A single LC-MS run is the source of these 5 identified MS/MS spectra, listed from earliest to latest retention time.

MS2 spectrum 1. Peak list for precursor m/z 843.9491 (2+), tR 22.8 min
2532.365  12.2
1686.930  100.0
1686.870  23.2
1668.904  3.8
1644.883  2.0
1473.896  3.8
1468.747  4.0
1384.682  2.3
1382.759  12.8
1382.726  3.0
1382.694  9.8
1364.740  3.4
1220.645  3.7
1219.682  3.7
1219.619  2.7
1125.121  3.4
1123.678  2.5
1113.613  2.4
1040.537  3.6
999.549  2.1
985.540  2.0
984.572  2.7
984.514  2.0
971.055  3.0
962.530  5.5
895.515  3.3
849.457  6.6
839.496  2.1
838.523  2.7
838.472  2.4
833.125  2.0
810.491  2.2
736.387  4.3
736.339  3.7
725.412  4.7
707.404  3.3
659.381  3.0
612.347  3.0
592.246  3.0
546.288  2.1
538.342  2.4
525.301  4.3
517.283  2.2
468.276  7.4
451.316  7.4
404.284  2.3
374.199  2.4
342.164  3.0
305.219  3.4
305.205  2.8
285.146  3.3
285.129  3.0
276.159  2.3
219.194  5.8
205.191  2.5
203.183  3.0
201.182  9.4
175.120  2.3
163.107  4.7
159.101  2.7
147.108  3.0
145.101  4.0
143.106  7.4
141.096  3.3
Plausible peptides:
1. (itraq8)-YGSLIIATGSSASR, probability 90%
Fragment annotation:
2532.365  12.2 "n/a"
1686.930  100.0 "parent"
1686.870  23.2 "n/a"
1668.904  3.8 "n/a"
1644.883  2.0 "n/a"
1473.896  3.8 "n/a"
1468.747  4.0 "n/a"
1384.682  2.3 "n/a"
1382.759  12.8 "n/a"
1382.726  3.0 "n/a"
1382.694  9.8 "n/a"
1364.740  3.4 "n/a"
1220.645  3.7 "n/a"
1219.682  3.7 "y13"
1219.619  2.7 "n/a"
1125.121  3.4 "n/a"
1123.678  2.5 "b8"
1113.613  2.4 "n/a"
1040.537  3.6 "n/a"
999.549  2.1 "n/a"
985.540  2.0 "n/a"
984.572  2.7 "n/a"
984.514  2.0 "n/a"
971.055  3.0 "n/a"
962.530  5.5 "y10"
895.515  3.3 "n/a"
849.457  6.6 "y9"
839.496  2.1 "n/a"
838.523  2.7 "n/a"
838.472  2.4 "b5"
833.125  2.0 "n/a"
810.491  2.2 "n/a"
736.387  4.3 "n/a"
736.339  3.7 "y8"
725.412  4.7 "b4"
707.404  3.3 "b4-H2O"
659.381  3.0 "n/a"
612.347  3.0 "b3"
592.246  3.0 "n/a"
546.288  2.1 "n/a"
538.342  2.4 "n/a"
525.301  4.3 "b2"
517.283  2.2 "n/a"
468.276  7.4 "b1"
451.316  7.4 "n/a"
404.284  2.3 "n/a"
374.199  2.4 "n/a"
342.164  3.0 "n/a"
305.219  3.4 "whole tag"
305.205  2.8 "n/a"
285.146  3.3 "n/a"
285.129  3.0 "n/a"
276.159  2.3 "n/a"
219.194  5.8 "n/a"
205.191  2.5 "n/a"
203.183  3.0 "n/a"
201.182  9.4 "n/a"
175.120  2.3 "y1"
163.107  4.7 "n/a"
159.101  2.7 "n/a"
147.108  3.0 "n/a"
145.101  4.0 "n/a"
143.106  7.4 "n/a"
141.096  3.3 "n/a"

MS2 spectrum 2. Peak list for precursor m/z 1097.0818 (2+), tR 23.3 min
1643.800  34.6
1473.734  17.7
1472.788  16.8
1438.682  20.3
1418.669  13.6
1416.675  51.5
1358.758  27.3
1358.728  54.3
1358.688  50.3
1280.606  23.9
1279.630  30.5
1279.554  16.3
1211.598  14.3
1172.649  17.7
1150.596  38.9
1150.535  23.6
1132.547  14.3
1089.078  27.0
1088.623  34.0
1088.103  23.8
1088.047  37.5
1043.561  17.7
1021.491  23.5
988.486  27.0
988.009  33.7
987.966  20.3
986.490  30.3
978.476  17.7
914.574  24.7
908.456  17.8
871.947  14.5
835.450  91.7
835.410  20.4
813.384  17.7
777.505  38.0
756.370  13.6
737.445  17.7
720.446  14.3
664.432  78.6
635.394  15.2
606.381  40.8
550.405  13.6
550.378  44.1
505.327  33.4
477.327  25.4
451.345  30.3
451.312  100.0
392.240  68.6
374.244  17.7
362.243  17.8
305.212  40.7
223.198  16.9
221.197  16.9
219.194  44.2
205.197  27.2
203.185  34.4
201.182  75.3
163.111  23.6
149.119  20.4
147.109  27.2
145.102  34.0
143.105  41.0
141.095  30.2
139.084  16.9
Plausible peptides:
1. (itraq8)-SLTNDWEEHLNVK(itraq8), probability 99%
Fragment annotation:
1643.800  34.6 "b11"
1473.734  17.7 "y9"
1472.788  16.8 "n/a"
1438.682  20.3 "n/a"
1418.669  13.6 "n/a"
1416.675  51.5 "b9"
1358.758  27.3 "n/a"
1358.728  54.3 "y8"
1358.688  50.3 "n/a"
1280.606  23.9 "n/a"
1279.630  30.5 "b8"
1279.554  16.3 "n/a"
1211.598  14.3 "n/a"
1172.649  17.7 "y7"
1150.596  38.9 "b7"
1150.535  23.6 "n/a"
1132.547  14.3 "b7-H2O"
1089.078  27.0 "n/a"
1088.623  34.0 "parent-H2O²⁺+i"
1088.103  23.8 "parent-H2O²⁺"
1088.047  37.5 "n/a"
1043.561  17.7 "n/a"
1021.491  23.5 "b6"
988.486  27.0 "n/a"
988.009  33.7 "n/a"
987.966  20.3 "n/a"
986.490  30.3 "n/a"
978.476  17.7 "n/a"
914.574  24.7 "y5"
908.456  17.8 "n/a"
871.947  14.5 "b12²⁺"
835.450  91.7 "b5"
835.410  20.4 "n/a"
813.384  17.7 "b11-H2O²⁺"
777.505  38.0 "y4"
756.370  13.6 "b10-H2O²⁺"
737.445  17.7 "n/a"
720.446  14.3 "b4"
664.432  78.6 "y3"
635.394  15.2 "n/a"
606.381  40.8 "b3"
550.405  13.6 "n/a"
550.378  44.1 "y2"
505.327  33.4 "b2"
477.327  25.4 "a2"
451.345  30.3 "n/a"
451.312  100.0 "y1"
392.240  68.6 "b1"
374.244  17.7 "n/a"
362.243  17.8 "n/a"
305.212  40.7 "whole tag"
223.198  16.9 "n/a"
221.197  16.9 "n/a"
219.194  44.2 "n/a"
205.197  27.2 "n/a"
203.185  34.4 "n/a"
201.182  75.3 "n/a"
163.111  23.6 "n/a"
149.119  20.4 "n/a"
147.109  27.2 "n/a"
145.102  34.0 "n/a"
143.105  41.0 "n/a"
141.095  30.2 "n/a"
139.084  16.9 "n/a"

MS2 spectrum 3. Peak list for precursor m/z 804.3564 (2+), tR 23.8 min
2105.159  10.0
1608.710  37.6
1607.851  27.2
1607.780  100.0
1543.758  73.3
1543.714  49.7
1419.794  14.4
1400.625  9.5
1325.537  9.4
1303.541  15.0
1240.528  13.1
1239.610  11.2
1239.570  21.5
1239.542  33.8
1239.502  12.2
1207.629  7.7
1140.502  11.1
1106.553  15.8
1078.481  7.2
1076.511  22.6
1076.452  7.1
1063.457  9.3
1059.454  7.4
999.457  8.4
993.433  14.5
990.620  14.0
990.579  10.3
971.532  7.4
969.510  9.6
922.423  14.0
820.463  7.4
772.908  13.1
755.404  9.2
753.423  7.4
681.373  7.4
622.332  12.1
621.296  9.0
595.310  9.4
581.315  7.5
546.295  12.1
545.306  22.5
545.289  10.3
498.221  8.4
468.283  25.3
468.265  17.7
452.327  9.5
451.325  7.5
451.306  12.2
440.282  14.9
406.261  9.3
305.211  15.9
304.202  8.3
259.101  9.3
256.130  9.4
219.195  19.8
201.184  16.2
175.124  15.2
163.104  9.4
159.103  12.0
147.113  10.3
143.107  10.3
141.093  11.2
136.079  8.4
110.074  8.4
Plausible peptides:
1. (itraq8)-YM(ox)AMMDLQER, probability 85%
2. other, probability 15%
Fragment annotation:
2105.159  10.0 "n/a"
1608.710  37.6 "n/a"
1607.851  27.2 "n/a"
1607.780  100.0 "parent"
1543.758  73.3 "n/a"
1543.714  49.7 "n/a"
1419.794  14.4 "n/a"
1400.625  9.5 "n/a"
1325.537  9.4 "n/a"
1303.541  15.0 "n/a"
1240.528  13.1 "n/a"
1239.610  11.2 "n/a"
1239.570  21.5 "n/a"
1239.542  33.8 "n/a"
1239.502  12.2 "n/a"
1207.629  7.7 "n/a"
1140.502  11.1 "y9"
1106.553  15.8 "n/a"
1078.481  7.2 "n/a"
1076.511  22.6 "y9-CH4SO"
1076.452  7.1 "n/a"
1063.457  9.3 "b6"
1059.454  7.4 "n/a"
999.457  8.4 "b6-CH4SO"
993.433  14.5 "y8"
990.620  14.0 "n/a"
990.579  10.3 "n/a"
971.532  7.4 "n/a"
969.510  9.6 "n/a"
922.423  14.0 "y7"
820.463  7.4 "n/a"
772.908  13.1 "n/a"
755.404  9.2 "n/a"
753.423  7.4 "n/a"
681.373  7.4 "n/a"
622.332  12.1 "n/a"
621.296  9.0 "n/a"
595.310  9.4 "n/a"
581.315  7.5 "n/a"
546.295  12.1 "n/a"
545.306  22.5 "y4"
545.289  10.3 "n/a"
498.221  8.4 "n/a"
468.283  25.3 "b1"
468.265  17.7 "n/a"
452.327  9.5 "n/a"
451.325  7.5 "n/a"
451.306  12.2 "n/a"
440.282  14.9 "a1"
406.261  9.3 "n/a"
305.211  15.9 "whole tag"
304.202  8.3 "n/a"
259.101  9.3 "n/a"
256.130  9.4 "n/a"
219.195  19.8 "n/a"
201.184  16.2 "n/a"
175.124  15.2 "y1"
163.104  9.4 "n/a"
159.103  12.0 "n/a"
147.113  10.3 "n/a"
143.107  10.3 "n/a"
141.093  11.2 "n/a"
136.079  8.4 "imm(Y)"
110.074  8.4 "n/a"

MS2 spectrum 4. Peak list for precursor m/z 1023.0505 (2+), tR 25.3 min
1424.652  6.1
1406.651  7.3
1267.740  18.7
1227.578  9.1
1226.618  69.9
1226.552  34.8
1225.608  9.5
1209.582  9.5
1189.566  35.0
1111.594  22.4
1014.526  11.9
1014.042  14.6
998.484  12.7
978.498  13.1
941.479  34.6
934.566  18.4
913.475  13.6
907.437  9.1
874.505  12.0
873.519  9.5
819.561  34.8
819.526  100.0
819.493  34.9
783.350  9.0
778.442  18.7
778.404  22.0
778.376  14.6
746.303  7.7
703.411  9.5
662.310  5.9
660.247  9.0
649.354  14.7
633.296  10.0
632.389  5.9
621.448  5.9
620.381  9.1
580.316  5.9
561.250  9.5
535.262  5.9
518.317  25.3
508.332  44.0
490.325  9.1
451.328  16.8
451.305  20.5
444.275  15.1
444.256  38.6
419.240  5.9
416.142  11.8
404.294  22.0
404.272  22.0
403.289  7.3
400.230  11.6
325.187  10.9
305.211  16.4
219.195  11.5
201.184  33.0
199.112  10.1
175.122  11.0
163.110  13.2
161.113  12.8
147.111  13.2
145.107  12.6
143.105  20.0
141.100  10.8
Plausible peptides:
1. (itraq8)-VNMEYGLDPTIGK(itraq8), probability 99%
Fragment annotation:
1424.652  6.1 "b10"
1406.651  7.3 "b10-H2O"
1267.740  18.7 "y9"
1227.578  9.1 "n/a"
1226.618  69.9 "b8"
1226.552  34.8 "n/a"
1225.608  9.5 "n/a"
1209.582  9.5 "b8-NH3"
1189.566  35.0 "n/a"
1111.594  22.4 "b7"
1014.526  11.9 "parent-NH3²⁺"
1014.042  14.6 "parent-H2O²⁺"
998.484  12.7 "b6"
978.498  13.1 "n/a"
941.479  34.6 "b5"
934.566  18.4 "y6"
913.475  13.6 "a5"
907.437  9.1 "n/a"
874.505  12.0 "n/a"
873.519  9.5 "n/a"
819.561  34.8 "n/a"
819.526  100.0 "y5"
819.493  34.9 "n/a"
783.350  9.0 "n/a"
778.442  18.7 "n/a"
778.404  22.0 "b4"
778.376  14.6 "n/a"
746.303  7.7 "n/a"
703.411  9.5 "n/a"
662.310  5.9 "n/a"
660.247  9.0 "n/a"
649.354  14.7 "b3"
633.296  10.0 "n/a"
632.389  5.9 "n/a"
621.448  5.9 "y3"
620.381  9.1 "n/a"
580.316  5.9 "n/a"
561.250  9.5 "n/a"
535.262  5.9 "n/a"
518.317  25.3 "b2"
508.332  44.0 "y2"
490.325  9.1 "a2"
451.328  16.8 "y1"
451.305  20.5 "n/a"
444.275  15.1 "n/a"
444.256  38.6 "n/a"
419.240  5.9 "n/a"
416.142  11.8 "n/a"
404.294  22.0 "n/a"
404.272  22.0 "b1"
403.289  7.3 "n/a"
400.230  11.6 "n/a"
325.187  10.9 "n/a"
305.211  16.4 "whole tag"
219.195  11.5 "n/a"
201.184  33.0 "n/a"
199.112  10.1 "internal PT"
175.122  11.0 "n/a"
163.110  13.2 "n/a"
161.113  12.8 "n/a"
147.111  13.2 "n/a"
145.107  12.6 "n/a"
143.105  20.0 "n/a"
141.100  10.8 "n/a"

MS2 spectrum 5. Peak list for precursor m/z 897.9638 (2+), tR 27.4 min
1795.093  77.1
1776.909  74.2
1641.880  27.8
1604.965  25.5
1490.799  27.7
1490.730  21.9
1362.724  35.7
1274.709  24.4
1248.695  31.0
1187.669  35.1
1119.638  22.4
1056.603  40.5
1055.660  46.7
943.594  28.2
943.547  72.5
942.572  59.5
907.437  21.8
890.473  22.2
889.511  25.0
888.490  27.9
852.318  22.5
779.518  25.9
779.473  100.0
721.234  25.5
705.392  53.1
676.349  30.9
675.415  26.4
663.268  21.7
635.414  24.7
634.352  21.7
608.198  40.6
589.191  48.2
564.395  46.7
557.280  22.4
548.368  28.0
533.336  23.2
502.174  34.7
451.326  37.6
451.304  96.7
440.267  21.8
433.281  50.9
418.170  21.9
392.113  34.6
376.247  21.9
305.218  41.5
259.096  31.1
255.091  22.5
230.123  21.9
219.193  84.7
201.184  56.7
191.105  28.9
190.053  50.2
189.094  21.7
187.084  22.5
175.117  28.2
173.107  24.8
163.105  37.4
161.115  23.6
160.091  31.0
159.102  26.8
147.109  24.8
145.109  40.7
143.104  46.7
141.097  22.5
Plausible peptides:
1. (itraq8)-QNEVISDAFVAAAR, probability 90%
Fragment annotation:
1795.093  77.1 "n/a"
1776.909  74.2 "n/a"
1641.880  27.8 "n/a"
1604.965  25.5 "n/a"
1490.799  27.7 "n/a"
1490.730  21.9 "n/a"
1362.724  35.7 "y13"
1274.709  24.4 "n/a"
1248.695  31.0 "y12"
1187.669  35.1 "n/a"
1119.638  22.4 "y11"
1056.603  40.5 "n/a"
1055.660  46.7 "n/a"
943.594  28.2 "n/a"
943.547  72.5 "n/a"
942.572  59.5 "n/a"
907.437  21.8 "y9"
890.473  22.2 "n/a"
889.511  25.0 "n/a"
888.490  27.9 "b5"
852.318  22.5 "n/a"
779.518  25.9 "n/a"
779.473  100.0 "n/a"
721.234  25.5 "n/a"
705.392  53.1 "y7"
676.349  30.9 "b3"
675.415  26.4 "n/a"
663.268  21.7 "n/a"
635.414  24.7 "n/a"
634.352  21.7 "y6"
608.198  40.6 "n/a"
589.191  48.2 "n/a"
564.395  46.7 "n/a"
557.280  22.4 "n/a"
548.368  28.0 "n/a"
533.336  23.2 "n/a"
502.174  34.7 "n/a"
451.326  37.6 "n/a"
451.304  96.7 "n/a"
440.267  21.8 "n/a"
433.281  50.9 "b1"
418.170  21.9 "n/a"
392.113  34.6 "n/a"
376.247  21.9 "n/a"
305.218  41.5 "n/a"
259.096  31.1 "n/a"
255.091  22.5 "n/a"
230.123  21.9 "n/a"
219.193  84.7 "n/a"
201.184  56.7 "n/a"
191.105  28.9 "n/a"
190.053  50.2 "n/a"
189.094  21.7 "n/a"
187.084  22.5 "n/a"
175.117  28.2 "y1"
173.107  24.8 "n/a"
163.105  37.4 "n/a"
161.115  23.6 "n/a"
160.091  31.0 "n/a"
159.102  26.8 "n/a"
147.109  24.8 "n/a"
145.109  40.7 "n/a"
143.104  46.7 "n/a"
141.097  22.5 "n/a"

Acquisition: The specimen is from Arachis hypogaea. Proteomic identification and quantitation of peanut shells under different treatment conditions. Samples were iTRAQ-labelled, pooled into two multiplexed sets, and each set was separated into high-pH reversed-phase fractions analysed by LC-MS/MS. Digestion protease: trypsin. The spectra were recorded on TripleTOF 5600.